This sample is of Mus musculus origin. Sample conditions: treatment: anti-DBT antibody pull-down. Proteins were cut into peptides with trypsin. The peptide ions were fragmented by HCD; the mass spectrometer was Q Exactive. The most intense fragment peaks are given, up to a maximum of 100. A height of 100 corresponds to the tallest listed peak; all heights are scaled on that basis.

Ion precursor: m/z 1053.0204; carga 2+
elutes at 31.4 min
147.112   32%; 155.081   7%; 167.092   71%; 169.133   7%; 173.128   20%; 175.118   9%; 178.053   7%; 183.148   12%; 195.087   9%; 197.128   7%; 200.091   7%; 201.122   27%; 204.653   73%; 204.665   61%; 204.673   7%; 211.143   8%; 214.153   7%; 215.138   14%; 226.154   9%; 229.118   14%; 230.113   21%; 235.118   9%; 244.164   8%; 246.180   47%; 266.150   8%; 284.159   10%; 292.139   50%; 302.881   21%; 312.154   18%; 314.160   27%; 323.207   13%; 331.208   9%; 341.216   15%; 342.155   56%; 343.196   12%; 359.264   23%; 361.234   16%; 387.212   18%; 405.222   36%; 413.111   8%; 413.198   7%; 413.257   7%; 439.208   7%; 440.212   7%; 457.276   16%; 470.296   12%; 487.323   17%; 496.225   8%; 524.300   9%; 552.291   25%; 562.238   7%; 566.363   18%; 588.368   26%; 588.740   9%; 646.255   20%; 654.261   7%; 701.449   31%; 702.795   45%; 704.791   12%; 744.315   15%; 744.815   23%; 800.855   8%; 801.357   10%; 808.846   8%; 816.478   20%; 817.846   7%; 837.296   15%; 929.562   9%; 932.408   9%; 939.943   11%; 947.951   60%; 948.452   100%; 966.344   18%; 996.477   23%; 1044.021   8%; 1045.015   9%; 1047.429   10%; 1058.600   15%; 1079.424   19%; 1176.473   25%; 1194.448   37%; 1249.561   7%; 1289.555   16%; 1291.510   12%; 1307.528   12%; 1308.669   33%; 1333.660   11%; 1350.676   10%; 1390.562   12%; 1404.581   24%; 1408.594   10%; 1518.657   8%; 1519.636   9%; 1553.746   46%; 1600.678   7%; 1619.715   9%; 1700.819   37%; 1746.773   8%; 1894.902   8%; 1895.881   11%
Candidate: IPH(cam)FGYC(cam)DEIDLTQLVK
Estimated confidence: 0.90
Modified residues: carbamidomethylation on H3 and carbamidomethylation on C7
Formula: C95H145N23O29S
Intensity explained: 45%
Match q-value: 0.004
From protein: Lipoamide acyltransferase component of branched-chain alpha-keto acid dehydrogenase complex, mitochondrial (Dbt, P53395)
Location: 273-289
Organism: Mus musculus
Fragment annotation:
m/z 147.112: y1
m/z 183.148: a2
m/z 211.143: b2
m/z 246.180: y2
m/z 341.216: QLV internal
m/z 343.196: LTQ internal
m/z 359.264: y3
m/z 387.212: b3-H2O
m/z 405.222: b3
m/z 439.208: PH(cam)F internal
m/z 470.296: y4-NH3
m/z 487.323: y4
m/z 496.225: PH(cam)FG internal
m/z 524.300: a4
m/z 552.291: b4
m/z 562.238: H(cam)FGY internal
m/z 588.368: y5
m/z 588.740: b9++
m/z 701.449: y6
m/z 702.795: b11++
m/z 800.855: b13-H2O++
m/z 801.357: b13-H2O++ isotope
m/z 816.478: y7
m/z 929.562: y8
m/z 932.408: b7
m/z 947.951: y15++
m/z 948.452: y15++ isotope
m/z 996.477: y16++
m/z 1044.021: parent-H2O++
m/z 1047.429: b8
m/z 1058.600: y9
m/z 1176.473: b9
m/z 1289.555: b10
m/z 1333.660: y11
m/z 1404.581: b11
m/z 1553.746: y13
m/z 1700.819: y14
m/z 1746.773: b14
m/z 1894.902: y15